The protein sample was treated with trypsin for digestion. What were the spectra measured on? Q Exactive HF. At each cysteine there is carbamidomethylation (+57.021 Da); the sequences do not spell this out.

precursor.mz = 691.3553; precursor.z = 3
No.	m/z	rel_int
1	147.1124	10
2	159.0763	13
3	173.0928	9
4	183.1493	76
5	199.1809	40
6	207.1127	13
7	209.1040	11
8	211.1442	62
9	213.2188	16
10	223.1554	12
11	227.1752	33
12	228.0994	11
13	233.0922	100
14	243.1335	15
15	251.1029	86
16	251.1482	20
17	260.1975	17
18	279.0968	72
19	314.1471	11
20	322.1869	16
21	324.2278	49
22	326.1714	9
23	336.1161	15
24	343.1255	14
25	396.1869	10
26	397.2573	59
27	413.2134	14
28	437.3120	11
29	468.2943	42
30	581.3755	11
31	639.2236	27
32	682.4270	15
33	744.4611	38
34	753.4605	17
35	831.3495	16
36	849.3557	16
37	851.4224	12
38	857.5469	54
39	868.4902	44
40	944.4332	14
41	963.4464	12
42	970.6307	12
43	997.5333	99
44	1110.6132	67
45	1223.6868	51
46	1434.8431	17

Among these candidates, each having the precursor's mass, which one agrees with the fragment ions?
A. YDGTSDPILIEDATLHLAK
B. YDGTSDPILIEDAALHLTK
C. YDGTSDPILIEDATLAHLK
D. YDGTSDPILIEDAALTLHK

Best fit: C
b and y ion matches: 13 for A, 11 for B, 15 for C and 12 for D.

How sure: confident
Interpreted peaks:
* 147.1124 = y1
* 260.1975 = y2
* 397.2573 = y3
* 468.2943 = y4
* 581.3755 = y5
* 682.4270 = y6
* 753.4605 = y7
* 868.4902 = y8
* 997.5333 = y9
* 1110.6132 = y10
* 1223.6868 = y11
* 279.0968 = b2
* 336.1161 = b3
* 639.2236 = b6
* 849.3557 = b8
* 831.3495 = b8-H2O
* 944.4332 = b9-H2O
* 251.1029 = a2
* 159.0763 = int(GT)
* 173.0928 = int(AT)
* 183.1493 = int(PI-CO)
* 199.1809 = int(IL-CO)
* 209.1040 = int(AH)
* 211.1442 = int(PI)
* 223.1554 = int(HL-CO)
* 227.1752 = int(IL)
* 243.1335 = int(IE)
* 251.1482 = int(HL)
* 322.1869 = int(LAH)
* 324.2278 = int(PIL)
* 326.1714 = int(DPI)
* 437.3120 = int(PILI)